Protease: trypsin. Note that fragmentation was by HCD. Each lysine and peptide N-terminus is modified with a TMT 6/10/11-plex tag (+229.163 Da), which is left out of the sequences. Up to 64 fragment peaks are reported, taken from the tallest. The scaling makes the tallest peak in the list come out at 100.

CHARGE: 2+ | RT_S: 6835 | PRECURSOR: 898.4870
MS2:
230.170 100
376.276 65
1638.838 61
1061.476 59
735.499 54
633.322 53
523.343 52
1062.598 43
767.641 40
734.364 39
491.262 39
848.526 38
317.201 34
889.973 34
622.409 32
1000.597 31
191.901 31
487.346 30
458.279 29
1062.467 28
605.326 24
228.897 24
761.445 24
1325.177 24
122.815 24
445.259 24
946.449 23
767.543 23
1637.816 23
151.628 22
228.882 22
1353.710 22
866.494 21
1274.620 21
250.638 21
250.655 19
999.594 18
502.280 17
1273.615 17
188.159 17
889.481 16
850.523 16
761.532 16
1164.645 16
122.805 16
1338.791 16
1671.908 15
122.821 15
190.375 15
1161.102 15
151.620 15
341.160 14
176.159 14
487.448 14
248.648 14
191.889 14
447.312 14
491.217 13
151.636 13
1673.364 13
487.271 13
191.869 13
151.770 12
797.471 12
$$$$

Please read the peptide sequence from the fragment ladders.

The precursor sits at m/z 898.4870 with charge 2+, so the neutral mass is 1794.959 Da.

y series | from C-terminus | start H2O + H+ (19.018):
y1 376.276: +357.258 = K(+229.16)
y2 523.343: +147.067 = F
y3 622.409: +99.066 = V
y4 735.499: +113.090 = L/I
y5 850.523: +115.024 = D
y7 1062.598: +212.075 = a mass that would fit D + P
Subtracting the last y ion from MH+: 733.37 = residues not identified by this step

Series: b; read from: N-terminus; start: a proton (1.007):
b1 317.201: +316.194 = S with the terminal +229.16
b2 445.259: +128.058 = Q
b3 502.280: +57.021 = G
b4 633.322: +131.042 = M
b5 734.364: +101.042 = T
b7 946.449: +212.085 = a mass that would fit D + P
b8 1061.476: +115.027 = D
b10 1273.615: +212.139 = a mass that would fit L/I + V
Delta mass, final b ion to full peptide (MH+ minus water): 504.34 = a mass that would fit F + K(+229.16)

These steps get as far as SQGMT<gap 212.085>DLVFK, leaving the gaps open. Mass does not tell L from I, so L stands for either.

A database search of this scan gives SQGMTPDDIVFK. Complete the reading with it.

212.085 = PD (calculated 212.080)
Its calculated mass is 1794.959 Da, and the precursor gives 1794.959.

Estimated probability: 99%
Ion assignments: 230.170: cleaved tag, 376.276: y1, 1061.476: b8, 735.499: y4, 633.322: b4, 523.343: y2, 1062.598: y7, 734.364: b5, 317.201: b1, 889.973: precursor-17^2, 622.409: y3, 605.326: a4, 445.259: b2, 946.449: b7, 1274.620: b10 iso1, 502.280: b3, 1273.615: b10, 889.481: precursor-18^2, 850.523: y5